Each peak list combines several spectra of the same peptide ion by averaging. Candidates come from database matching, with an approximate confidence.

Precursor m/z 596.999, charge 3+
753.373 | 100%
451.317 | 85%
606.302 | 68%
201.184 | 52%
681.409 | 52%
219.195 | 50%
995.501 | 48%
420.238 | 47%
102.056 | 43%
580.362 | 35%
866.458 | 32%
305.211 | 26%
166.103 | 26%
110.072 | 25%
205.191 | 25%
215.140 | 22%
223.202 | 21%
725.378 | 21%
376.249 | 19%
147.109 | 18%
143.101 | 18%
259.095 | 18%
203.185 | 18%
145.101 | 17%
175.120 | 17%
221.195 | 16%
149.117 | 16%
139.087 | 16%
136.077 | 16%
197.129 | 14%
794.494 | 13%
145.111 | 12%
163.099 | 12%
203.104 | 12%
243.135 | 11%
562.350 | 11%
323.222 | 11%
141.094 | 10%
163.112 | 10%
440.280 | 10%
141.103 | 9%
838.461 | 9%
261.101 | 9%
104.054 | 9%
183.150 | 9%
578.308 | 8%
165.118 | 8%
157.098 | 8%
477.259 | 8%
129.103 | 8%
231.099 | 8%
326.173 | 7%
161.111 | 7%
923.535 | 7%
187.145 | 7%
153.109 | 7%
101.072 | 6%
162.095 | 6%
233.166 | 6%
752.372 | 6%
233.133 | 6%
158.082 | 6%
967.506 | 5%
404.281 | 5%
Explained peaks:
102.056	imm(E)
187.145	int IT-CO
197.129	int IT-H2O
203.104	int TE-CO
215.140	int IT
231.099	int TE
243.135	int IE
305.211	intact tag
420.238	b1
451.317	y1
477.259	b2
562.350	y2-H2O
578.308	a3
580.362	y2
606.302	b3
681.409	y3
725.378	a4
753.373	b4
794.494	y4
838.461	a5
866.458	b5
923.535	y5
967.506	a6
995.501	b6
Suggested sequence: (itraq8)-N(deam)GEFIEITEK(itraq8), probability 99%
Modifications: an iTRAQ 8-plex tag on the N-terminus, deamidation on N1 and an iTRAQ 8-plex tag on K10
Molecular formula: C66[13C]14H129N17[15N]2O26
From protein: Alkyl hydroperoxide reductase C (ahpC, P0AE08)

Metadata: Sample source (organism): Escherichia coli. Which fragmentation method? HCD.